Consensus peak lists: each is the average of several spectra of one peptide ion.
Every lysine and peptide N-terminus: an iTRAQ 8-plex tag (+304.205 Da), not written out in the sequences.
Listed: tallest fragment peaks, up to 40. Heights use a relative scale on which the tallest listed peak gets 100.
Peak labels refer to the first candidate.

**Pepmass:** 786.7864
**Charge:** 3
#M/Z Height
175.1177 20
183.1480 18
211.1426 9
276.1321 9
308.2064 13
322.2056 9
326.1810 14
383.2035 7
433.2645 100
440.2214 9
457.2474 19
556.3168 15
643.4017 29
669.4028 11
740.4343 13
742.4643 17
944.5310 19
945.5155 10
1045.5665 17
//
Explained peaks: 175.1177 y_1 +R; 457.2474 y_5; 556.3168 y_6 +V; 669.4028 y_7 +L; 740.4343 y_8 +A; 944.5310 y_10 +GF; 1045.5665 y_11 +T; 433.2645 b_1 +Q; 643.4017 b_3 +PI; 742.4643 b_4 +V; 326.1810 y_3-NH3; 383.2035 y_4-NH3; 440.2214 y_5-NH3; 183.1480 int PI-CO; 211.1426 int PI; 276.1321 int GFA
Leading candidate: QPIVNSAVSLTGFALVGGPAR
Confidence in the match: 99%
Share of listed intensity explained: 91% | Protein: Magnesium-chelatase subunit ChlH, chloroplastic (CHLH, Q9FNB0) | Residues: 380-400 | Stretches of unproven order: P2-I3, N5-L10, G12-F13, G17-A20

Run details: Sample from Arabidopsis thaliana. MS2 fragmentation method: HCD.